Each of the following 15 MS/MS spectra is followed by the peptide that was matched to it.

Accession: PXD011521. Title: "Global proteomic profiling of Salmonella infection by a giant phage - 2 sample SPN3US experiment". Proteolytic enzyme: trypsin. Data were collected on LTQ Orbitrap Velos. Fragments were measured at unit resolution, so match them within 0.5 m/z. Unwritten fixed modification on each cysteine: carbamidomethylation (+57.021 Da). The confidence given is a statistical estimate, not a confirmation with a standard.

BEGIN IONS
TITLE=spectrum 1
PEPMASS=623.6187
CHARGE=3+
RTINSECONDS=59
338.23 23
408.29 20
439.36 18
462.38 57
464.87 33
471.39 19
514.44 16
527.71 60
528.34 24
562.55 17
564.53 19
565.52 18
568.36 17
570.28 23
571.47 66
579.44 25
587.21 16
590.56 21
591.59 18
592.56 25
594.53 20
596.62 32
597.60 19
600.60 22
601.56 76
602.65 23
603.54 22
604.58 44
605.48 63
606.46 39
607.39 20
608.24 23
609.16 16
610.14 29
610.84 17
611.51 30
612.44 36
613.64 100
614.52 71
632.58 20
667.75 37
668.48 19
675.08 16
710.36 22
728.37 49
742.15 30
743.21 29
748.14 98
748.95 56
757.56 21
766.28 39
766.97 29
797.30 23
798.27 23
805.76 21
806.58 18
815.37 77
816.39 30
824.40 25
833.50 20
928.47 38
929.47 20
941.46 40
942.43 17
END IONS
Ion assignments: 338.23 -> y(2) +YR | 439.36 -> y(3) +T | 568.36 -> y(4) +E | 728.37 -> y(5) +C | 815.37 -> y(6) +S | 928.47 -> y(7) +I | 464.87 -> y(7)++ | 514.44 -> y(8)++ +V | 941.46 -> b(8) | 471.39 -> b(8)++ | 527.71 -> b(9)++ +I | 571.47 -> b(10)++ +S | 766.28 -> b(13)++ +CET | 710.36 -> y(5)-H2O | 757.56 -> b(13)-H2O++ | 816.39 -> y(6) isotope | 929.47 -> y(7) isotope | 942.43 -> b(8) isotope
Best hit: HIM[Oxidation]DELSVISCETYR (confident)
Modifications: oxidation on M3 | Theoretical neutral mass: 1867.8444 Da | Error: -5.4 ppm

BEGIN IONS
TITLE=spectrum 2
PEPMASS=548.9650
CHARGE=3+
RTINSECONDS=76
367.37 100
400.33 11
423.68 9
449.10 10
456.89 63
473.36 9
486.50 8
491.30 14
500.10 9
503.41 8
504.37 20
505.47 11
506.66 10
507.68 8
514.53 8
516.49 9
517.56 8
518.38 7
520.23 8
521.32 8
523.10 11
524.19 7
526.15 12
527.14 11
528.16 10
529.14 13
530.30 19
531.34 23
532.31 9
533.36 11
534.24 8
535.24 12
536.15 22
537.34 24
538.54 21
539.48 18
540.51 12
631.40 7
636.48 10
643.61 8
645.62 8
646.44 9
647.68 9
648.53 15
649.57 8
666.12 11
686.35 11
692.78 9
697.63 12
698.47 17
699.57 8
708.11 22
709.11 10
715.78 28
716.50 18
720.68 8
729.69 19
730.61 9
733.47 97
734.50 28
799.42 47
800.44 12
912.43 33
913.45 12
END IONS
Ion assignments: 473.36 -> y(4) | 733.47 -> y(6) +PY | 367.37 -> y(6)++ | 686.35 -> b(6) | 799.42 -> b(7) +L | 400.33 -> b(7)++ | 912.43 -> b(8) +L | 456.89 -> b(8)++ | 636.48 -> y(5) or b(11)++ | 734.50 -> y(6) isotope | 800.44 -> b(7) isotope | 913.45 -> b(8) isotope
Best hit: DVVDQELLPYVQVK (confident)
Modifications: none | Theoretical neutral mass: 1643.8770 Da | Error: -2.3 ppm

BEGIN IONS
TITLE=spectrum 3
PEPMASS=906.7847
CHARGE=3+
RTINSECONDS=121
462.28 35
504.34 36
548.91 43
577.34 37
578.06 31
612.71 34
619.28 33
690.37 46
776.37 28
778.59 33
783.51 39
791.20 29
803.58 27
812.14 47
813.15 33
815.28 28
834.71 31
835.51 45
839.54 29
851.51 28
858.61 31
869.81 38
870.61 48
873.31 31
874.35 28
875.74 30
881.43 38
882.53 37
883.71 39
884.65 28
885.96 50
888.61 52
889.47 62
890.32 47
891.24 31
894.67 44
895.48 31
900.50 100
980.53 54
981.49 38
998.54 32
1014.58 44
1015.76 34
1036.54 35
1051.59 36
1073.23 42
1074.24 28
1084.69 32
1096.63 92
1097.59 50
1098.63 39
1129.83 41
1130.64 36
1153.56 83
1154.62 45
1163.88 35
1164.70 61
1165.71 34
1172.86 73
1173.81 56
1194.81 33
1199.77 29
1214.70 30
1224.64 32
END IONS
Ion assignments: 504.34 -> y(4) | 619.28 -> y(5) +D | 690.37 -> y(6) +A | 900.50 -> y(8) +PL | 1096.63 -> y(10) +PV | 1153.56 -> y(11) +G | 1224.64 -> y(12) +A | 834.71 -> y(16)++ | 881.43 -> b(8) | 980.53 -> b(9) +V | 1051.59 -> b(10) +A | 783.51 -> b(15)++ | 812.14 -> b(16)++ +G | 851.51 -> b(17)-H2O++ | 1164.70 -> b(23)++ or b(11) | 981.49 -> b(9) isotope | 1097.59 -> y(10) isotope | 1154.62 -> y(11) isotope
Best hit: YAVTAM[Oxidation]LDVALNSEAGPVPLADISER (probable)
Modifications: oxidation on M6 | Theoretical neutral mass: 2717.3582 Da | Error: -9.5 ppm

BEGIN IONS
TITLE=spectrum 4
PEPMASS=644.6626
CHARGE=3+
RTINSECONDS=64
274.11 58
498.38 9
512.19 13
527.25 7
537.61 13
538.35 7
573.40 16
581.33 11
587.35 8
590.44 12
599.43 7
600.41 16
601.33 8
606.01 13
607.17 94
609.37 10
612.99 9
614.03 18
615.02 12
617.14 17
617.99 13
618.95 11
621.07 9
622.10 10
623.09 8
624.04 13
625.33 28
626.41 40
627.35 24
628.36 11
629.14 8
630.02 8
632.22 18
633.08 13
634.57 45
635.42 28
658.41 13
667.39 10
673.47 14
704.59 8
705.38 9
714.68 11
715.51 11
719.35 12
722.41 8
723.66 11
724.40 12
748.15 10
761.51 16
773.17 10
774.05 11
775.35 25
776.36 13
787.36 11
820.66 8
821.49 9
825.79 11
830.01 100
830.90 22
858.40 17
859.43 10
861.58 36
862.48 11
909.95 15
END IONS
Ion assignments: 274.11 -> y(2) +VR | 587.35 -> y(5) +TPD | 658.41 -> y(6) +A | 787.36 -> y(7) +E | 858.40 -> y(8) +A | 498.38 -> y(9)++ +H | 590.44 -> y(11)++ +AL | 761.51 -> y(14)++ +LND | 825.79 -> y(15)++ +E | 861.58 -> y(16)++ +A | 909.95 -> y(17)++ +P | 607.17 -> y(17)+++ | 573.40 -> b(11)++ | 673.47 -> b(13)++ +EA | 830.01 -> b(16)++ +TPD | 859.43 -> y(8) isotope
Best hit: IPAELNDALHAEATPDVR (confident)
Modifications: none | Theoretical neutral mass: 1930.9749 Da | Error: -4.6 ppm

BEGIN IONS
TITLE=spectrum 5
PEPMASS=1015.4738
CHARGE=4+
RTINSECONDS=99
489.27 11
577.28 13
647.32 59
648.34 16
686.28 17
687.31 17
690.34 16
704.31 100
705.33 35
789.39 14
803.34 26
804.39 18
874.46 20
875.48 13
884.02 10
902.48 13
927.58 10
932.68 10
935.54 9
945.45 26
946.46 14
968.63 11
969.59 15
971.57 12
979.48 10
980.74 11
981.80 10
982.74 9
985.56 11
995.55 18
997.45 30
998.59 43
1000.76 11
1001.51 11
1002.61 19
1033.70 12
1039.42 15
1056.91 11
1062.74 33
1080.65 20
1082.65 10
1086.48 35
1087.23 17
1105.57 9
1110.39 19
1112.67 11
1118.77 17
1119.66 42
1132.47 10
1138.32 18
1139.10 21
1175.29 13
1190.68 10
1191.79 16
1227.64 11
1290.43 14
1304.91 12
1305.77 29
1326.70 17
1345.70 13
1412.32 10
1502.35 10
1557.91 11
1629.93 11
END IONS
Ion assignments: 489.27 -> y(4) | 647.32 -> y(6) +GT | 704.31 -> y(7) +G | 803.34 -> y(8) +V | 874.46 -> y(9) +A | 945.45 -> y(10) +A | 968.63 -> y(19)++ | 997.45 -> y(20)++ +G | 969.59 -> b(17)++ | 1062.74 -> b(19)++ +EG | 1557.91 -> b(28)++ | 686.28 -> y(7)-H2O | 687.31 -> y(7)-NH3 | 648.34 -> y(6) isotope | 705.33 -> y(7) isotope | 875.48 -> y(9) isotope | 946.46 -> y(10) isotope
Best hit: EDKVDEM[Oxidation]VTEEANSNTEEGLTQLATSYIAAVGGTDNLK (probable)
Modifications: oxidation on M7 | Theoretical neutral mass: 4057.8798 Da | Error: -3.4 ppm

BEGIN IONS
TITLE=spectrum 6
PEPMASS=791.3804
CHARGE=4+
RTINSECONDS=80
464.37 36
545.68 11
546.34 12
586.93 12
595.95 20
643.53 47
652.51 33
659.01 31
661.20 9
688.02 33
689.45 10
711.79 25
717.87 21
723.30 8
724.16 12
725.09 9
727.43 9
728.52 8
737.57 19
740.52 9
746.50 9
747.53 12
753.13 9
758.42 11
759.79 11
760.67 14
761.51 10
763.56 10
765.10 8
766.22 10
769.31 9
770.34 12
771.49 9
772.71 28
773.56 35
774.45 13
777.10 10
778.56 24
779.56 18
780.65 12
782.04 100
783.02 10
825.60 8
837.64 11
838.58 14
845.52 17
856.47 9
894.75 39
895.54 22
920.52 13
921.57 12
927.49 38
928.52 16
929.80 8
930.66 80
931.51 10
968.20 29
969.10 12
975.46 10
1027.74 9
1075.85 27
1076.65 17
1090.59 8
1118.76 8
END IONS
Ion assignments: 546.34 -> y(4) | 773.56 -> y(6) +NL | 927.49 -> y(8) +PG | 464.37 -> y(8)++ | 1090.59 -> y(9) +Y | 659.01 -> y(11)++ +PE | 723.30 -> y(12)++ +E | 894.75 -> y(15)++ +VED | 930.66 -> y(16)++ +A | 975.46 -> b(11) | 652.51 -> b(14)++ +NTI | 688.02 -> b(15)++ +A | 737.57 -> b(16)++ +V | 1118.76 -> b(22)++ | 774.45 -> y(6) isotope | 928.52 -> y(8) isotope
Best hit: VAAGAGASNYINTIAVEDEPEYPGNLELER (probable)
Modifications: none | Theoretical neutral mass: 3161.5153 Da | Error: -7.2 ppm

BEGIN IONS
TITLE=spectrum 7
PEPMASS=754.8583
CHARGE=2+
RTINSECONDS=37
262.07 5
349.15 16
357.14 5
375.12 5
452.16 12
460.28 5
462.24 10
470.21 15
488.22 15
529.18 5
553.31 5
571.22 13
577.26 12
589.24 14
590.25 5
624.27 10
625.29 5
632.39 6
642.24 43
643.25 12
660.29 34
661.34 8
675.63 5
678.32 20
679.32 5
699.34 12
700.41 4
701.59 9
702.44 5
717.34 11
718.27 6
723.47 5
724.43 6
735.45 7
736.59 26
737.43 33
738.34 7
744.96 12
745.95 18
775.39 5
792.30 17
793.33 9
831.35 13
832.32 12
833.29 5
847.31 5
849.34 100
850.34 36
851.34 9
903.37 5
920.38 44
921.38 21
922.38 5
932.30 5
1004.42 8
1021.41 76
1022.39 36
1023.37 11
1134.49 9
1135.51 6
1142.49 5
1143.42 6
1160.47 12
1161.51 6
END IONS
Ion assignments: 262.07 -> y(2) +SR | 349.15 -> y(3) +S | 462.24 -> y(4) +L | 577.26 -> y(5) +D | 678.32 -> y(6) +T | 792.30 -> y(7) +N | 849.34 -> y(8) +G | 920.38 -> y(9) +A | 1021.41 -> y(10) +T | 1134.49 -> y(11) +I | 375.12 -> b(4) | 488.22 -> b(5) +I | 589.24 -> b(6) +T | 660.29 -> b(7) +A | 717.34 -> b(8) +G | 831.35 -> b(9) +N | 932.30 -> b(10) +T | 1160.47 -> b(12) +DL | 775.39 -> y(7)-NH3 | 903.37 -> y(9)-NH3 | 1004.42 -> y(10)-NH3 | 357.14 -> b(4)-H2O | 470.21 -> b(5)-H2O | 571.22 -> b(6)-H2O | 642.24 -> b(7)-H2O | 699.34 -> b(8)-H2O | 1142.49 -> b(12)-H2O | 1143.42 -> b(12)-NH3 | 460.28 -> a(5) | 745.95 -> p-H2O++ | 590.25 -> b(6) isotope | 643.25 -> b(7)-H2O isotope | 679.32 -> y(6) isotope | 700.41 -> b(8)-H2O isotope | 718.27 -> b(8) isotope | 793.33 -> y(7) isotope | 850.34 -> y(8) isotope | 921.38 -> y(9) isotope | 1022.39 -> y(10) isotope | 1135.51 -> y(11) isotope | 1161.51 -> b(12) isotope
Best hit: GTSEITAGNTDLSSR (confident)
Modifications: none | Theoretical neutral mass: 1507.7114 Da | Error: -6.2 ppm

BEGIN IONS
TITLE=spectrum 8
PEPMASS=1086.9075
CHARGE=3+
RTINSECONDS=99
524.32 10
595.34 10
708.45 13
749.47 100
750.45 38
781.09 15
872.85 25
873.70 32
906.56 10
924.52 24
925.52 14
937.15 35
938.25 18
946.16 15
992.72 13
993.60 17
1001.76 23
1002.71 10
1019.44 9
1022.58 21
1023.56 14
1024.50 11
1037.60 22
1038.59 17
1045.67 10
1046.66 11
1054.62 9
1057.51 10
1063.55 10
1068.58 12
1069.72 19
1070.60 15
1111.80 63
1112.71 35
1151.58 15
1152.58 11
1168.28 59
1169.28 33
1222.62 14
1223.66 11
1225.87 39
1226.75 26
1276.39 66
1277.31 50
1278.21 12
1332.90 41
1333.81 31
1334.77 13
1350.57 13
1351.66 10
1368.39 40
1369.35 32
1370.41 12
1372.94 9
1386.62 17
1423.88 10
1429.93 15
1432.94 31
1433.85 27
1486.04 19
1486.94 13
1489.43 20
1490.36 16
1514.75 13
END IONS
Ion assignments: 749.47 -> y(7) | 1022.58 -> y(9) +CI | 1151.58 -> y(10) +E | 1222.62 -> y(11) +A | 1350.57 -> y(12) +Q | 781.09 -> y(14)++ +PI | 872.85 -> y(16)++ +PS | 937.15 -> y(17)++ +K | 1001.76 -> y(18)++ +E | 1111.80 -> y(20)++ +GY | 1168.28 -> y(21)++ +L | 1225.87 -> y(22)++ +D | 1276.39 -> y(23)++ +T | 1332.90 -> y(24)++ +L | 1368.39 -> y(25)++ +A | 1432.94 -> y(26)++ +E | 1489.43 -> y(27)++ +L | 1063.55 -> y(29)+++ +PI | 524.32 -> b(5) | 595.34 -> b(6) +A | 708.45 -> b(7) +L | 924.52 -> b(9) +TD | 1037.60 -> b(10) +L | 1386.62 -> b(13) +GYE | 1514.75 -> b(14) +K | 1054.62 -> b(20)++ | 1372.94 -> b(25)++ | 1486.04 -> b(27)++ +LL | 946.16 -> b(18)-H2O++ | 1045.67 -> b(20)-H2O++ | 1019.44 -> b(19)++ or b(10)-H2O | 750.45 -> y(7) isotope | 925.52 -> b(9) isotope | 1023.56 -> y(9) isotope | 1038.59 -> b(10) isotope | 1152.58 -> y(10) isotope | 1223.66 -> y(11) isotope | 1351.66 -> y(12) isotope
Best hit: APILEALTDLGYEKPSPIQAECIPHLLGGR (confident)
Modifications: only the fixed ones | Theoretical neutral mass: 3257.7118 Da | Error: -3.4 ppm

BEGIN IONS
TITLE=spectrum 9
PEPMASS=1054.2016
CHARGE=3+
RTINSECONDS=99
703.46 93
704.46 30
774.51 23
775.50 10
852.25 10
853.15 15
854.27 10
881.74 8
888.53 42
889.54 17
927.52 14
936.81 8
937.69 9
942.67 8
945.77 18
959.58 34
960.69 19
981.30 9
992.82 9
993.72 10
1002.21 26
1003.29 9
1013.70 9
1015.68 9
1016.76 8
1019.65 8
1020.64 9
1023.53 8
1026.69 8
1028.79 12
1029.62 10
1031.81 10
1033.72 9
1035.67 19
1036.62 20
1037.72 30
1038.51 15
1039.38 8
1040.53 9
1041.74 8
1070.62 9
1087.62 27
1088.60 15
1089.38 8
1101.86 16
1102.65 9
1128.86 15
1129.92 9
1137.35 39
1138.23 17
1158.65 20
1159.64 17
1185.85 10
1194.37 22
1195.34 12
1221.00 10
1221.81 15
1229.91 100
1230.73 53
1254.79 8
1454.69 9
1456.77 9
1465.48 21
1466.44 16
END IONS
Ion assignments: 703.46 -> y(6) | 774.51 -> y(7) +A | 888.53 -> y(8) +N | 959.58 -> y(9) +A | 1087.62 -> y(10) +Q | 1158.65 -> y(11) +A | 1033.72 -> b(10) | 945.77 -> b(17)++ | 1002.21 -> b(18)++ +L | 1037.72 -> b(19)++ +A | 1101.86 -> b(20)++ +Q | 1137.35 -> b(21)++ +A | 1194.37 -> b(22)++ +N | 1229.91 -> b(23)++ +A | 1465.48 -> b(27)++ | 1070.62 -> y(10)-NH3 | 936.81 -> b(17)-H2O++ | 1028.79 -> b(19)-H2O++ | 704.46 -> y(6) isotope | 775.50 -> y(7) isotope | 889.54 -> y(8) isotope | 960.69 -> y(9) isotope | 1088.60 -> y(10) isotope | 1159.64 -> y(11) isotope
Best hit: ALLTNVHGLNLDNWQAELAQANAPFNLGR (probable)
Modifications: none | Theoretical neutral mass: 3159.6214 Da | Error: -12.1 ppm

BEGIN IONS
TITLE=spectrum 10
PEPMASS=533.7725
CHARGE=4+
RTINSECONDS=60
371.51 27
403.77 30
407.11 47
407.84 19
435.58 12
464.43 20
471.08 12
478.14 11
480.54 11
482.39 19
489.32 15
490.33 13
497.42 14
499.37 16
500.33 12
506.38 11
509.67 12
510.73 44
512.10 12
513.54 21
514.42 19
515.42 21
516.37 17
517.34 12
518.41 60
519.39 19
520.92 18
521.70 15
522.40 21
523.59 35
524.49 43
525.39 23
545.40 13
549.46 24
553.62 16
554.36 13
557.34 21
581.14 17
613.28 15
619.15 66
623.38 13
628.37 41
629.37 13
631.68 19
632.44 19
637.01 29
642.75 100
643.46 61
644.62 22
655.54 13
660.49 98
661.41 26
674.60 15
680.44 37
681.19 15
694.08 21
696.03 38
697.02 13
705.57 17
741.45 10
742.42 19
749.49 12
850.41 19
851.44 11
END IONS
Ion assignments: 850.41 -> y(8) | 518.41 -> y(10)++ +GQ | 660.49 -> y(14)++ | 696.03 -> y(15)++ +A | 515.42 -> b(6) | 643.46 -> b(8) +GA | 742.42 -> b(9) +V | 464.43 -> b(12)++ +AGG | 644.62 -> b(8) isotope | 851.44 -> y(8) isotope
Best hit: SLATAAGAVAGGVAGQGVQSAM[Oxidation]NK (probable)
Modifications: oxidation on M22 | Theoretical neutral mass: 2131.0692 Da | Error: -3.9 ppm

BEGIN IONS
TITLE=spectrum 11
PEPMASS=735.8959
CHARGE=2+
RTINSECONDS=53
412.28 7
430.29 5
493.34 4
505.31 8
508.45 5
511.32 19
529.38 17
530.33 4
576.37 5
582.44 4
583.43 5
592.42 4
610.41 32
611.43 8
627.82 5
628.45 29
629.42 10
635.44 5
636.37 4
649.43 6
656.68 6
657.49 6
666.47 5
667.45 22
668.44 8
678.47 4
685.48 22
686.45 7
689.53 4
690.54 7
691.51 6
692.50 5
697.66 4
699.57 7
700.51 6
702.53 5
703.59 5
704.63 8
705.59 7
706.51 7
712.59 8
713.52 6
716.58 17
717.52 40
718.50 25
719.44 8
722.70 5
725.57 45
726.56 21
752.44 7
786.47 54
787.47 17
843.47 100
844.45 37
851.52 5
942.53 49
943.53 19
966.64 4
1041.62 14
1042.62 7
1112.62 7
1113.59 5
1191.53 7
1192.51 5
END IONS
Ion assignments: 505.31 -> y(4) | 576.37 -> y(5) +A | 689.53 -> y(6) +L | 786.47 -> y(7) +P | 843.47 -> y(8) +G | 942.53 -> y(9) +V | 1041.62 -> y(10) +V | 1112.62 -> y(11) +A | 430.29 -> b(5) | 529.38 -> b(6) +V | 628.45 -> b(7) +V | 685.48 -> b(8) +G | 966.64 -> b(11) +PLA | 412.28 -> b(5)-H2O | 511.32 -> b(6)-H2O | 610.41 -> b(7)-H2O | 667.45 -> b(8)-H2O | 530.33 -> b(6) isotope | 611.43 -> b(7)-H2O isotope | 629.42 -> b(7) isotope | 668.44 -> b(8)-H2O isotope | 686.45 -> b(8) isotope | 787.47 -> y(7) isotope | 844.45 -> y(8) isotope | 943.53 -> y(9) isotope | 1042.62 -> y(10) isotope | 1113.59 -> y(11) isotope
Best hit: SGTIAVVGPLADSQR (confident)
Modifications: none | Theoretical neutral mass: 1469.7838 Da | Error: -4.5 ppm

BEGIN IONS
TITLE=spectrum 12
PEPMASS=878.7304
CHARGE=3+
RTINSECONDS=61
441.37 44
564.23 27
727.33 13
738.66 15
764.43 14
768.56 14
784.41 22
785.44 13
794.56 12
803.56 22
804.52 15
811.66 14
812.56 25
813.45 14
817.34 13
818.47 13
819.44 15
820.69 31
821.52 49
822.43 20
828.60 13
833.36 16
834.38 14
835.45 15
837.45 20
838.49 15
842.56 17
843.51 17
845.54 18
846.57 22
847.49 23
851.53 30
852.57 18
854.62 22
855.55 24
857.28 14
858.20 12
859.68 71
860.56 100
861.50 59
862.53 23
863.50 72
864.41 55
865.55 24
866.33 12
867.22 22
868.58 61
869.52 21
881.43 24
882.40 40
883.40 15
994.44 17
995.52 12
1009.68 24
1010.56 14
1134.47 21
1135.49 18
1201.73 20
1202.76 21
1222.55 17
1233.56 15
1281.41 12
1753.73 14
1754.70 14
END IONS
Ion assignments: 564.23 -> y(5) | 727.33 -> y(6) +Y | 784.41 -> y(7) +G | 881.43 -> y(8) +P | 441.37 -> y(8)++ | 994.44 -> y(9) +I | 1222.55 -> y(12) +GGN | 1009.68 -> y(19)++ | 835.45 -> y(23)+++ | 818.47 -> b(7) | 1134.47 -> b(10) +SQT | 1281.41 -> b(11) +F | 820.69 -> b(15)++ | 1753.73 -> b(16) +I | 863.50 -> y(8)-H2O | 868.58 -> b(16)-H2O++ | 785.44 -> y(7) isotope | 995.52 -> y(9) isotope | 1135.49 -> b(10) isotope | 1754.70 -> b(16) isotope
Best hit: MKDELSNSQTFMGGNIPGYSSTNR (probable)
Modifications: none | Theoretical neutral mass: 2633.1850 Da | Error: -5.9 ppm

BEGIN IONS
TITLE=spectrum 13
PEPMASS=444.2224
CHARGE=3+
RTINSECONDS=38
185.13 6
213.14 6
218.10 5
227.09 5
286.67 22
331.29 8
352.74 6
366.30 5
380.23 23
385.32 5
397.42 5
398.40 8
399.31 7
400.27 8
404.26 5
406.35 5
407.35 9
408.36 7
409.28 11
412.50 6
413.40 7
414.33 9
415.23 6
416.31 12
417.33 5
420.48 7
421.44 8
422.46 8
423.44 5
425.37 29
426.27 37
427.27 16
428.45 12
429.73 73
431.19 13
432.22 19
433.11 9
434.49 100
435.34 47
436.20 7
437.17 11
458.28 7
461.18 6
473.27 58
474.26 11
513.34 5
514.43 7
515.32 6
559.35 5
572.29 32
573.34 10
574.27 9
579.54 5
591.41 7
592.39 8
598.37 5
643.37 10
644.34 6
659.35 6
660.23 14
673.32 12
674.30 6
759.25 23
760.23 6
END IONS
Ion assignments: 416.31 -> y(3) +LQR | 473.27 -> y(4) +G | 572.29 -> y(5) +V | 286.67 -> y(5)++ | 660.23 -> b(6) | 759.25 -> b(7) +V | 380.23 -> b(7)++ | 429.73 -> b(8)++ +V | 474.26 -> y(4) isotope | 573.34 -> y(5) isotope | 760.23 -> b(7) isotope
Best hit: TAEDENVVGLQR (confident)
Modifications: none | Theoretical neutral mass: 1329.6525 Da | Error: -5.3 ppm

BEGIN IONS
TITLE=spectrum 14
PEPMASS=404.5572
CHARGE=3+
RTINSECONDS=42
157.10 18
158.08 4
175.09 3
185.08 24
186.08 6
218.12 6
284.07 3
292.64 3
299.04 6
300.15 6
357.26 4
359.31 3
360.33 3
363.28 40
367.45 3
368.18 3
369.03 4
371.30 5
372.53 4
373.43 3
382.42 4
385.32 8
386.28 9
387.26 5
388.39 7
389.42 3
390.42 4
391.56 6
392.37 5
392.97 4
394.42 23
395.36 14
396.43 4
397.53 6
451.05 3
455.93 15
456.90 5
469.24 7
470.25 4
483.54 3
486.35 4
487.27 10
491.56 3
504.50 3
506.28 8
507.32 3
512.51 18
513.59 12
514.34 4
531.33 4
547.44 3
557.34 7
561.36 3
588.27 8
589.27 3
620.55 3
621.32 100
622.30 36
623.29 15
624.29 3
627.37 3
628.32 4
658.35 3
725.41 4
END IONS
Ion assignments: 357.26 -> y(3) +PLK | 486.35 -> y(4) +E | 557.34 -> y(5) +A | 628.32 -> y(6) +A | 725.41 -> y(7) +P | 363.28 -> y(7)++ | 487.27 -> b(5)
Best hit: ANSTLPAAEPLK (confident)
Modifications: none | Theoretical neutral mass: 1210.6558 Da | Error: -4.9 ppm

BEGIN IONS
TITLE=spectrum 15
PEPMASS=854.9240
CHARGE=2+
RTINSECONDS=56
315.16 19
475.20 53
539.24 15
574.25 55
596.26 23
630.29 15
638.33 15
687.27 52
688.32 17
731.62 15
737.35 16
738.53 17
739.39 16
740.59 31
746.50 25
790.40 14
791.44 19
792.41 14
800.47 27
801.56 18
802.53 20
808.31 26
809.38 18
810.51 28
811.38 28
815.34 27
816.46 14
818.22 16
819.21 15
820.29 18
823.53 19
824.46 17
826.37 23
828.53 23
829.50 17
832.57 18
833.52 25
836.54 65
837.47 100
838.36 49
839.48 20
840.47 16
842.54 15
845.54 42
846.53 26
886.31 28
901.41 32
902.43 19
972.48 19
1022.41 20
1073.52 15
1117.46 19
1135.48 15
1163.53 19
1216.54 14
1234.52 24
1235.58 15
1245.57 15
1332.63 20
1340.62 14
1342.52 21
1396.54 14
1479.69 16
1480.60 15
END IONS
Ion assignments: 475.20 -> y(4) | 574.25 -> y(5) +V | 687.27 -> y(6) +L | 800.47 -> y(7) +L | 901.41 -> y(8) +T | 972.48 -> y(9) +A | 1073.52 -> y(10) +T | 1245.57 -> y(12) +GD | 1332.63 -> y(13) +S | 1479.69 -> y(14) +F | 740.59 -> y(14)++ | 737.35 -> b(7) | 808.31 -> b(8) +A | 1022.41 -> b(10) +TL | 1135.48 -> b(11) +L | 1234.52 -> b(12) +V | 1117.46 -> b(11)-H2O | 1216.54 -> b(12)-H2O | 845.54 -> p-H2O++ | 688.32 -> y(6) isotope | 801.56 -> y(7) isotope | 902.43 -> y(8) isotope | 1235.58 -> b(12) isotope | 1480.60 -> y(14) isotope
Best hit: TQFSGDTATLLVENGR (confident)
Modifications: none | Theoretical neutral mass: 1707.8428 Da | Error: -5.5 ppm